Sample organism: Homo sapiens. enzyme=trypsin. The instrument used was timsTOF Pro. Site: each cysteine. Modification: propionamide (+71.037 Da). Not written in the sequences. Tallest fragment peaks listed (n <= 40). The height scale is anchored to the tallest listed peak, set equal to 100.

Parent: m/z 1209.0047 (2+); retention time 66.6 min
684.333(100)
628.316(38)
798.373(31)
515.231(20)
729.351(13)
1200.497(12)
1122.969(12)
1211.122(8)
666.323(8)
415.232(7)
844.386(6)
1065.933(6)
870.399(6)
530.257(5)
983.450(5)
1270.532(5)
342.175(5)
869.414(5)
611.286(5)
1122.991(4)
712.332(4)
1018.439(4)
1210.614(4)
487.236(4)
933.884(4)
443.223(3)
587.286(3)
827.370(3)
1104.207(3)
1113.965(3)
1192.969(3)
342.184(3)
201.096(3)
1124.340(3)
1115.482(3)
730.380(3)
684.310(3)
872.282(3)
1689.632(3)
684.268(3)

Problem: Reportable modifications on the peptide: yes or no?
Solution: Yes; acetylation on the N-terminus.

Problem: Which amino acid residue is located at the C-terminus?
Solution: Lysine (K).

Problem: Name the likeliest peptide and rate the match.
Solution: (ac)-MLNNLTDCEDGDGGANPGDGNPK
Estimated confidence: firm, 99%

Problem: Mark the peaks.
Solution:
y4 415.232
y5 +D 530.257
y6 +G 587.286
y7 +P 684.333
y8 +N 798.373
y9 +A 869.414
y11 +GG 983.450
y14 +DGD 1270.532
y21^2 1065.933
b4 515.231
b5 +L 628.316
b6 +T 729.351
b7 +D 844.386
b8 +C 1018.439
y7-H2O 666.323
y22-NH3^2 1113.965
b5-NH3 611.286
b6-NH3 712.332
b7-NH3 827.370
a4 487.236
p-NH3^2 1200.497
internal LNN 342.175
internal NNLT 443.223

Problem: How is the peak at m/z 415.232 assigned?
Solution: Identity of m/z 415.232: y4 - the last 4 residues (GNPK), charge 1+.

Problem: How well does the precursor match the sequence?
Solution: That is an error of +1.7 ppm, since the calculated m/z is 1209.0026.

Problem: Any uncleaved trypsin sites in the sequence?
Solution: None were missed.

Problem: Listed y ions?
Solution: y4, y5, y6, y7, y8, y9, y11, y14 and y21.